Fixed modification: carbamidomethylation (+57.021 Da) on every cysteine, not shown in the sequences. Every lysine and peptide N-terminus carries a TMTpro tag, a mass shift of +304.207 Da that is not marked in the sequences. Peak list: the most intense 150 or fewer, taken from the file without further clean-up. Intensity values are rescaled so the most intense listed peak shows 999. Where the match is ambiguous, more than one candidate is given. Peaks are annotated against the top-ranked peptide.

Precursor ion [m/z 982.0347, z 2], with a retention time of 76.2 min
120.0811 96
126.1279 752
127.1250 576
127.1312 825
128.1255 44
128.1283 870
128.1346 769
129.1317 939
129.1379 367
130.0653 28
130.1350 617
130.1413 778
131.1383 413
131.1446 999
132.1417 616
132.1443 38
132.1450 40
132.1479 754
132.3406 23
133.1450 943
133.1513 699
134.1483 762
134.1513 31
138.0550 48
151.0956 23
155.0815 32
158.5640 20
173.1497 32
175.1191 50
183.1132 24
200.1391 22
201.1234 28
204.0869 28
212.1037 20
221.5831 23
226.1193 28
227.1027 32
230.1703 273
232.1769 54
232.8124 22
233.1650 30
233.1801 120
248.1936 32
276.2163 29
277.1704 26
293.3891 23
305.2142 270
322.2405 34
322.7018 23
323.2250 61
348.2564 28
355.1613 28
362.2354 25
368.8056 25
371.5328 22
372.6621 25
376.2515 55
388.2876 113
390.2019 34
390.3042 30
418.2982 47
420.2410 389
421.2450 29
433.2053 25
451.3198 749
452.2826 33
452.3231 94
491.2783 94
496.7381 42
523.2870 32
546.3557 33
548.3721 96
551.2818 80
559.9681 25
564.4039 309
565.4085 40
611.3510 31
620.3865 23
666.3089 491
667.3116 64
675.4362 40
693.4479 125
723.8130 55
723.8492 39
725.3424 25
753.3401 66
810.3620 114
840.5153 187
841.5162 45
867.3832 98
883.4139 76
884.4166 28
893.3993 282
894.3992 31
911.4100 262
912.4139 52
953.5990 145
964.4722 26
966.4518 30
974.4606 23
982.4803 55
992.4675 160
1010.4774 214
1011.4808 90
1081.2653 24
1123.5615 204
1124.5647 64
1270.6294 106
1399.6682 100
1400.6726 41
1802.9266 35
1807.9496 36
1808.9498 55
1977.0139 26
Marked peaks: Imm-F at 120.08, reporter ion at 126.13, reporter ion at 127.13, reporter ion at 127.13, reporter ion at 128.13, reporter ion at 128.13, reporter ion at 128.13, reporter ion at 129.13, reporter ion at 129.14, reporter ion at 130.14, reporter ion at 130.14, reporter ion at 131.14, reporter ion at 131.14, reporter ion at 132.14, reporter ion at 132.14, reporter ion at 132.15, reporter ion at 132.15, reporter ion at 133.15, reporter ion at 133.15, reporter ion at 134.15, reporter ion at 134.15, TV-H2O internal at 183.11, TV internal at 201.12, tag ion at 305.21, LFE internal at 390.20, b1 at 420.24, b1 M+1 at 421.25, y1 at 451.32, y1 M+1 at 452.32, a2 at 523.29, b2 at 551.28, y2 at 564.40, y2 M+1 at 565.41, b3 at 666.31, b3 M+1 at 667.31, y3-H2O at 675.44, y3 at 693.45, a4 at 725.34, b4 at 753.34, b5 at 810.36, y4 at 840.52, y4 M+1 at 841.52, a6 at 883.41, a6 M+1 at 884.42, b6-H2O at 893.40, b6-H2O M+1 at 894.40, b6 at 911.41, b6 M+1 at 912.41, y5 at 953.60, a7 at 982.48, b7-H2O at 992.47, b7 at 1010.48, b7 M+1 at 1011.48, b8 at 1123.56, b8 M+1 at 1124.56, b9 at 1270.63, b10 at 1399.67, b10 M+1 at 1400.67
Peptide call: DMDSGTVLFEIK - 0.99
Formula: C75[13C]14H145N15[15N]4O27S; Calculated monoisotopic mass: 1962.0629 Da; Precursor error: -4.1 ppm; Share of listed intensity explained: 88%; Bond coverage: 11 of 11; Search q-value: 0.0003; Order taken from the database: none

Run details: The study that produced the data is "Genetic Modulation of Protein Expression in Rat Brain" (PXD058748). The sample under study is from Rattus norvegicus. The sample: material: whole brain. The proteins had been digested by trypsin. Acquired on Orbitrap Fusion with HCD.